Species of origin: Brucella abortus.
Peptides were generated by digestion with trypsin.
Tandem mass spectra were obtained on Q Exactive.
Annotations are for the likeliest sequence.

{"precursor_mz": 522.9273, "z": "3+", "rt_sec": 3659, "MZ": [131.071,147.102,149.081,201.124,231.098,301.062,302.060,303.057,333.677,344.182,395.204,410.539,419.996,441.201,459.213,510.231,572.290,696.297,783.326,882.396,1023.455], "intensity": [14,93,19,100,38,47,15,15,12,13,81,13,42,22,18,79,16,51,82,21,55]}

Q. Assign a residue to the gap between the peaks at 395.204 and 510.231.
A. The gap equals 115.027 and corresponds to asparagine (N) with deamidation, which has a residue mass of 115.027.

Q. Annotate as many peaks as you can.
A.
mz,ion
395.20,y3
510.23,y4
696.30,y6
783.33,y7
882.40,y8
459.21,b4
572.29,b5
441.20,b4-18
201.12,a2
231.10,int. TE
344.18,int. ITE

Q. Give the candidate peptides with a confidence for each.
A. DITEILVSGEN[Deamidated]GYR (confidence 99%)

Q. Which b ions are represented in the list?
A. b4 and b5.

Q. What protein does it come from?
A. Ribonuclease E (rne, Q57DJ7), residues 354 to 367.